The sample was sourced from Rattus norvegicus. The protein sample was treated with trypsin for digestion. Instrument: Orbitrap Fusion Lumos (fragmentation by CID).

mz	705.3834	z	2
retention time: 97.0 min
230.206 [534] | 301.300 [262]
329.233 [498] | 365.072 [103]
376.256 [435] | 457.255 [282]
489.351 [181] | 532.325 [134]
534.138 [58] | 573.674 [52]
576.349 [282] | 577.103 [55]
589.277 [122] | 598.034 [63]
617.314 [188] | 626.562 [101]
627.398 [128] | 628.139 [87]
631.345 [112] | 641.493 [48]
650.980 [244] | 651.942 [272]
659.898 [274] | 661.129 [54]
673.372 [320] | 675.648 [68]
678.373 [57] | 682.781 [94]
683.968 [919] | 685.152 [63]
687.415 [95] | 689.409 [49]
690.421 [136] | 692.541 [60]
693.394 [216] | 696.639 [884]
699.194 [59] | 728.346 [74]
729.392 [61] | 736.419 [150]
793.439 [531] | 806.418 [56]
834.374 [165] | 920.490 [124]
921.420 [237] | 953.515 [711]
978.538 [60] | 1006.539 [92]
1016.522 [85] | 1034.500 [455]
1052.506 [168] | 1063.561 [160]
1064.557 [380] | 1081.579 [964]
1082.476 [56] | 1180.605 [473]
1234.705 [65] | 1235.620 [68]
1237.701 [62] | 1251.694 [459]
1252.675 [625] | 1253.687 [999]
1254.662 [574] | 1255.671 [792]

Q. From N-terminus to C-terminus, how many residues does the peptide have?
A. Residue count: 8.

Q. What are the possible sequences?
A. [TMT6plex]-VQC[Carbamidomethyl]GC[Carbamidomethyl]SLK[TMT6plex]
Conf.: 99%

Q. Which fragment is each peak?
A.
ion	m/z
y2	489.351
y4	736.419
y5	793.439
b1	329.233
b3	617.314
b5	834.374
b6	921.420
b7	1034.500
y7-H2O	1063.561
b7-H2O	1016.522